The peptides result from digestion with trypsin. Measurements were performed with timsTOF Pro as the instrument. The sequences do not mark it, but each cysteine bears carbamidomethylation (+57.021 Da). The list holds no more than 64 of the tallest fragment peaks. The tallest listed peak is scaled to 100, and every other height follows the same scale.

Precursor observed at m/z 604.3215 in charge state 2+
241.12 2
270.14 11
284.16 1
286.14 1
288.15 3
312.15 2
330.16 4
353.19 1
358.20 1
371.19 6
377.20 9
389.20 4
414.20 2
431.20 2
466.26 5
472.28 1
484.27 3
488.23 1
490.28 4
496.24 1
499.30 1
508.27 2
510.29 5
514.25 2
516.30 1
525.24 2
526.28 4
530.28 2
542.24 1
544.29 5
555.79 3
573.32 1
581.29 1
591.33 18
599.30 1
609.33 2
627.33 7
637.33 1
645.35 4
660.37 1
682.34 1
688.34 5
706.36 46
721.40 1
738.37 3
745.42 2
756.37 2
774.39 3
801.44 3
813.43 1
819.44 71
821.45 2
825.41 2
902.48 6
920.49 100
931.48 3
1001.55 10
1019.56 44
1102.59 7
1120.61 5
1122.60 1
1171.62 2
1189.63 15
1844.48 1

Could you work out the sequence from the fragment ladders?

With a charge of 2+, the precursor at m/z 604.3215 amounts to 1206.628 Da as a neutral molecule.

y-ion ladder, read starting at the C-terminus, from H2O plus a proton (19.018):
y 377.20: +358.18 = a gap of unknown composition
y 490.28: +113.08 = L/I
y 591.33: +101.05 = T
y 706.36: +115.03 = D
y 819.44: +113.08 = L/I
y 920.49: +101.05 = T
y 1019.56: +99.07 = V
y 1120.61: +101.05 = T
The whole peptide (MH+) lies 87.03 above the last y ion, matching S

b ladder from the N-terminus, baseline proton = 1.007:
b 288.15: +287.14 = perhaps M + R, or T + W (order unknown)
b 389.20: +101.05 = T

What the steps support is STVTLDTL{358.18}; they leave the rest open. Mass does not tell L from I, so L stands for either.

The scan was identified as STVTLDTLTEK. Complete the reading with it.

- TEK: calculated 358.185, observed 358.18
The whole peptide comes to 1206.634 Da, against 1206.628 measured.

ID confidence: 99%
Peak annotations: 920.49 [y8]; 819.44 [y7]; 706.36 [y6]; 1019.56 [y9]; 591.33 [y5]; 270.14 [b3-H2O]; 1001.55 [y9-H2O]; 377.20 [y3]; 1102.59 [y10-H2O]; 371.19 [b4-H2O]; 902.48 [y8-H2O]; 1120.61 [y10]; 510.29 [y9++]; 688.34 [y6-H2O]; 490.28 [y4]; 389.20 [b4]; 330.16 [TLD internal]; 484.27 [b5-H2O]; 801.44 [y7-H2O]; 288.15 [b3]; 312.15 [TLD-H2O internal]; 573.32 [y5-H2O]; 813.43 [b8-H2O]; 599.30 [b6-H2O]